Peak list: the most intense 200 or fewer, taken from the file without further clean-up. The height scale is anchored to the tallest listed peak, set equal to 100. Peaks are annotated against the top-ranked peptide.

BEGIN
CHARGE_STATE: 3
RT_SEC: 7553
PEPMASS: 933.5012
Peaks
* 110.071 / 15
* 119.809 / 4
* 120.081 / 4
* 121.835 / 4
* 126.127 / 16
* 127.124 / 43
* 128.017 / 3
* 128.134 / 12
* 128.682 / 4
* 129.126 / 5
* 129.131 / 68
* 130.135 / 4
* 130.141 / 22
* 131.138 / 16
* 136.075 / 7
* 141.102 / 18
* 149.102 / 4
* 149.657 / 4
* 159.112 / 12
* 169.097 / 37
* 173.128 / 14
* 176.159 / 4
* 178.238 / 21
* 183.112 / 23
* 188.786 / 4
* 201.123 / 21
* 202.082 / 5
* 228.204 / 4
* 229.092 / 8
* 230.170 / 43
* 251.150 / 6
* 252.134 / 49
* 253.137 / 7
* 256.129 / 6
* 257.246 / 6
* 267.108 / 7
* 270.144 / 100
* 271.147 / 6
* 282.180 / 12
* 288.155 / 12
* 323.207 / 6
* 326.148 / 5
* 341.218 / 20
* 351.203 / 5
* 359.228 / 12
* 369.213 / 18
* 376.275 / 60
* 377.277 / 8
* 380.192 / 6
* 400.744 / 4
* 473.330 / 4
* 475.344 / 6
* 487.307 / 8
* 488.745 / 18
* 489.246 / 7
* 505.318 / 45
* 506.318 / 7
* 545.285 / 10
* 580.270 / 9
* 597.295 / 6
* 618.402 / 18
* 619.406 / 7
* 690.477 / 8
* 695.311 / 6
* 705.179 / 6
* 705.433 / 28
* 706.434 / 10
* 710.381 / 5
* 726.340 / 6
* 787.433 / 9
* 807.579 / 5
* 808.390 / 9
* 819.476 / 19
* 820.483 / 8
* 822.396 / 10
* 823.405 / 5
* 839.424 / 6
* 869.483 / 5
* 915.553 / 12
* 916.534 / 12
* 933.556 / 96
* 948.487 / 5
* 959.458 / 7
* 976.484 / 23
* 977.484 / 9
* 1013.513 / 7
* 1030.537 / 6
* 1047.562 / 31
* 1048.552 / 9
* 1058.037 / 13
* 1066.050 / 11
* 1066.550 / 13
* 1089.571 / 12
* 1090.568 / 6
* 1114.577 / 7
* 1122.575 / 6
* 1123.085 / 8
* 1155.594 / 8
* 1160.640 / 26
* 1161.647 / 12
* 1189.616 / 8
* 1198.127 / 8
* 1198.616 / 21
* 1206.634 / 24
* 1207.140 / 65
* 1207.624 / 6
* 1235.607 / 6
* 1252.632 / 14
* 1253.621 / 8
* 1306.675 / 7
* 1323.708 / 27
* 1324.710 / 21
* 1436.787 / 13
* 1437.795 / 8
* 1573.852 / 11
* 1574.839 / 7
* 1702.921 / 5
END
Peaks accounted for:
- y1, 376.275
- y2, 505.318
- y3, 618.402
- y4, 705.433
- y5, 819.476
- y7, 1047.562
- y8, 1160.640
- y9, 1323.708
- y10, 1436.787
- y11, 1573.852
- y11^2+, 787.433
- y16^2+, 1066.050
- y19^2+, 1206.634
- b2, 201.123
- b3, 288.155
- y2-18, 487.307
- y7-17, 1030.537
- y9-17, 1306.675
- y10-17^2+, 710.381
- y19-17^2+, 1198.127
- b2-18, 183.112
- b3-18, 270.144
- b4-18, 369.213
- a2, 173.128
- int(PA-28), 141.102
- int(PA), 169.097
- int(SN), 202.082
- int(NN), 229.092
- int(HL), 251.150
- int(EH), 267.108
- int(PAI), 282.180
- int(LEH), 380.192
- int(PAISNN), 597.295
- Imm-H, 110.071
- Imm-Y, 136.075
- cleaved tag, 230.170
- tag reporter, 126.127
- tag reporter, 127.124
- tag reporter, 128.134
- tag reporter, 129.126
- tag reporter, 129.131
- tag reporter, 130.135
- tag reporter, 130.141
- tag reporter, 131.138
- b3-18 M+1, 271.147
- y1 M+1, 377.277
- y2 M+1, 506.318
- y3 M+1, 619.406
- y4 M+1, 706.434
- y5 M+1, 820.483
- y16^2+ M+1, 1066.550
- y8 M+1, 1161.647
- y19^2+ M+1, 1207.140
- y9 M+1, 1324.710
- y10 M+1, 1437.795
Potential peptides:
1) ISSVPAISNNLEHLYLNNNSIEK(+229.16) (99%)
Calculated mass: 2797.4813 Da
Precursor error: +0.2 ppm
Cleavages seen: 14 of 22
Source protein: LRRNT domain-containing protein (PRELP, A0ABI7XYS0)
Residues: 300-322
Organism: Felis catus
Measured neutral mass: 2797.482 Da
Stretches of unproven order: I1-S2, P5-I7, S8-E12

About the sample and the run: The biological material was derived from Felis catus. Conditions of this sample: material: kidney cortex. The digest was prepared with trypsin. Recorded on Orbitrap Fusion Lumos.